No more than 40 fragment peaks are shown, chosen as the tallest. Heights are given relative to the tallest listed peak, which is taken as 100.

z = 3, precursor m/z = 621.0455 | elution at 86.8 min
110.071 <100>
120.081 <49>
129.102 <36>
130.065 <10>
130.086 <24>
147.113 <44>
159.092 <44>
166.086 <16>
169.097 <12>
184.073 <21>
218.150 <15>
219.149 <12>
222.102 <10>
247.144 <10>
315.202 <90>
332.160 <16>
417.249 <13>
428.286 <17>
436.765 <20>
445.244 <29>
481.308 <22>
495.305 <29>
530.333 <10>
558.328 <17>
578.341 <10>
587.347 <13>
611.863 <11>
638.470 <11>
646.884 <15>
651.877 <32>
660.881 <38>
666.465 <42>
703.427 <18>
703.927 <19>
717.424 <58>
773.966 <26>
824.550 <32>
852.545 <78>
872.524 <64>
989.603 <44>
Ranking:
* RLILGLWHPSFILPAK, probability 0.99
Modified residues: none
Chemical formula: C92H145N23O18
Theoretical neutral mass: 1860.1138 Da
Precursor mass error: +0.5 ppm
Intensity explained: 84%
Bond coverage: 9 of 15
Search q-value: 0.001
Precursor neutral mass: 1860.115 Da
Order not shown by the fragments: R1-L6, P9-S10
Peak annotations: 110.07 [Imm-H]; 120.08 [Imm-F]; 129.10 [y1-H2O]; 130.09 [y1-NH3]; 147.11 [y1]; 159.09 [Imm-W]; 169.10 [internal-PA]; 218.15 [y2]; 315.20 [y3]; 332.16 [internal-PSF]; 428.29 [y4]; 436.77 [y8++]; 445.24 [internal-PSFI]; 495.31 [b8++]; 558.33 [internal-PSFIL]; 578.34 [b10-H2O++]; 587.35 [b10++]; 638.47 [a6]; 651.88 [b11-H2O++]; 660.88 [b11++]; 666.47 [b6]; 717.42 [b12++]; 773.97 [b13++]; 824.55 [a7]; 852.55 [b7]; 872.52 [y8]; 989.60 [b8]

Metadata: Sample from Phaffia rhodozyma. Recorded for this sample: strain: CBS 6938; genotype: wild type; material: cells; time: 12 h culture; extract: K-ε-GG ubiquitin remnant peptide enrichment. The sample was digested using trypsin. The peptide ions were fragmented by HCD; the mass spectrometer was Q Exactive HF-X.